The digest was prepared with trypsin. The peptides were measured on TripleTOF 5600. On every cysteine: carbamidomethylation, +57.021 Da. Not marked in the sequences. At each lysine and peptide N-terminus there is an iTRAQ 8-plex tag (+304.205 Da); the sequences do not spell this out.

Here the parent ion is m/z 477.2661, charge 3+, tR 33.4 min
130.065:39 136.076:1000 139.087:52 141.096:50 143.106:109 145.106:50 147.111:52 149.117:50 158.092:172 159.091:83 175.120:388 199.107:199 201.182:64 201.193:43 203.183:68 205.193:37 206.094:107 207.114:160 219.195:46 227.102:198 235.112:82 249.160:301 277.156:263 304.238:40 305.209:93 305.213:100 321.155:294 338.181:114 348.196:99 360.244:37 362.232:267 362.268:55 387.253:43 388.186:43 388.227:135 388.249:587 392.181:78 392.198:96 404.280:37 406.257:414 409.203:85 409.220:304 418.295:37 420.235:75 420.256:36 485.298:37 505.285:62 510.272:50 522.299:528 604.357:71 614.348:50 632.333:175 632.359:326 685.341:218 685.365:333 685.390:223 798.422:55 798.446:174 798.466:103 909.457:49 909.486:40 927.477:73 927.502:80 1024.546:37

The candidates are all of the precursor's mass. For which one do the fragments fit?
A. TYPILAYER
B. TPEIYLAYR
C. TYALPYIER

Chosen: B (TPEIYLAYR).

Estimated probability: 99%
Fragment assignments: 136.076 (imm. Y), 158.092 (y1-NH3), 175.120 (y1), 199.107 (int(PE-CO)), 227.102 (int(PE)), 249.160 (int(IY-CO)), 277.156 (int(IY)), 305.213 (tag ion), 321.155 (y2-NH3), 338.181 (y2), 392.198 (y3-NH3), 406.257 (b1), 409.220 (y3), 485.298 (b2-H2O), 505.285 (y4-NH3), 522.299 (y4), 604.357 (a3), 614.348 (b3-H2O), 632.359 (b3), 685.365 (y5), 798.446 (y6), 909.486 (y7-H2O), 927.502 (y7), 1024.546 (y8)